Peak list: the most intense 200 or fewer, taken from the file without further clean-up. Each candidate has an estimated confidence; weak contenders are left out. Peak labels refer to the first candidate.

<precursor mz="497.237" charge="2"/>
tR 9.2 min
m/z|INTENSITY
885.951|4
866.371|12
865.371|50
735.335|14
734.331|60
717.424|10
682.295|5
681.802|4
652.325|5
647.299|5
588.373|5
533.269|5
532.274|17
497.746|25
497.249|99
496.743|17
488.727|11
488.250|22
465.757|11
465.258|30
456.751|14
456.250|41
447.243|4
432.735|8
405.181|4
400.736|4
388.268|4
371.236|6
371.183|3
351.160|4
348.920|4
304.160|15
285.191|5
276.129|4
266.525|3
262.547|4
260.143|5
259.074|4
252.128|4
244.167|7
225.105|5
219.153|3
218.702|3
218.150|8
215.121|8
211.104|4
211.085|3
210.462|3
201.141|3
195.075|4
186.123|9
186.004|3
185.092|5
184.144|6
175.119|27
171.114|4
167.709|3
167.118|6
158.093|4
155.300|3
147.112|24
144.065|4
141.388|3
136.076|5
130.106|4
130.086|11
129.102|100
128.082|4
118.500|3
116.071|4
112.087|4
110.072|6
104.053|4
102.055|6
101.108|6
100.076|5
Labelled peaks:
- 175.119: y1 +R
- 304.160: y2 +E
- 532.274: y4 +VE
- 647.299: y5 +D
- 734.331: y6 +S
- 865.371: y7 +M
- 260.143: b2 +KM
- 158.093: y1-NH3
- 101.108: a1
- 488.727: prec-NH3^2
- 102.055: imm(E)
- 104.053: imm(M)
- 112.087: imm(R-NH3)
- 735.335: y6 M+1
- 866.371: y7 M+1
Candidates, best first:
* KMSDVEER (confident, 99%)
Mods: none; Formula: C39H68N12O16S; Calculated mass: 992.4597 Da; Matched intensity: 28%; Backbone bonds with an ion: 6 of 7; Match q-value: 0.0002; From protein: Histidine--tRNA ligase, cytoplasmic (AXG93_3415s1320, A0A176WGV7); Protein's organism: Marchantia polymorpha; Neutral mass: 992.459 Da

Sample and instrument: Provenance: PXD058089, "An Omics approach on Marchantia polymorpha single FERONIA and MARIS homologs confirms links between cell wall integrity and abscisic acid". Organism(s): Marchantia polymorpha. Recorded for this sample: run type: fraction series; material: thallus with rhizoids; pooled conditions: Tak-1, Tak-2, Mpfer-1, Mpmri-1; extract: strong cation exchange fractionation; fraction: SCX fraction 7. Digestion protease: trypsin. Which instrument and fragmentation? Q Exactive Plus and HCD.